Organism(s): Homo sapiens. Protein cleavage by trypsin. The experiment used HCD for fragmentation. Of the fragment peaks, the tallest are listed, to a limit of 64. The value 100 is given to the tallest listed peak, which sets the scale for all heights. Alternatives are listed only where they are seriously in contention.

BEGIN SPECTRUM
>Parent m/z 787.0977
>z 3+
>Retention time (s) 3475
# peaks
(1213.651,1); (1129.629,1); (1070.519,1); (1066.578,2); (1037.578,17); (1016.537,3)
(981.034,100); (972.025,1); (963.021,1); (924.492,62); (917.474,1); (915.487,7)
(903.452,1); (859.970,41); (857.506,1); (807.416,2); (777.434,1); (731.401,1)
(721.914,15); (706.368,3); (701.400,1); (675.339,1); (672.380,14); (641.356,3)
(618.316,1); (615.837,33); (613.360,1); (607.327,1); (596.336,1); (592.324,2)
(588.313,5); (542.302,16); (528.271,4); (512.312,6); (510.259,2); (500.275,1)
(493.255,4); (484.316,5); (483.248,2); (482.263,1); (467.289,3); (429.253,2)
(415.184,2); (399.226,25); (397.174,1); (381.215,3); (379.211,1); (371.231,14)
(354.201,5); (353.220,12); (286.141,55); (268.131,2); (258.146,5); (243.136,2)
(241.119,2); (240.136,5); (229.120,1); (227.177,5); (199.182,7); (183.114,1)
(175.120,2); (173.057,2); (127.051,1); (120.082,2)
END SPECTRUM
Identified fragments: 175.120 y1+, 588.313 y5+, 701.400 y6+, 857.506 y7+, 429.253 y7++, 542.302 y9++, 615.837 y10++, 672.380 y11++, 721.914 y12++, 859.970 y14++, 924.492 y15++, 981.034 y16++, 1037.578 y17++, 173.057 b2+, 286.141 b3+, 399.226 b4+, 512.312 b5+, 641.356 b6+, 917.474 b8+, 1016.537 b9+, 1129.629 b10+, 1066.578 y9-NH3+, 1213.651 y10-NH3+, 607.327 y10-NH3++, 777.434 y13-H2O++, 915.487 y15-H2O++, 972.025 y16-H2O++, 268.131 b3-H2O+, 381.215 b4-H2O+, 258.146 a3+, 371.231 a4+, 484.316 a5+, 613.360 a6+, 199.182 internal-LI-CO, 227.177 internal-LI, 229.120 internal-DL, 243.136 internal-IE, 120.082 imm(F)
First choice: GDLIIEFEVIFPERIPQTSR, 99%
Molecular formula: C108H171N27O32; Monoisotopic mass: 2358.2583 Da; Error: +5.5 ppm; Explained intensity: 88%; Bonds covered: 13 of 19; Species: Homo sapiens; Observed mass: 2358.271 Da; Order not fixed by the main ion series: G1-D2, F7-E8, P12-E13, P16-S19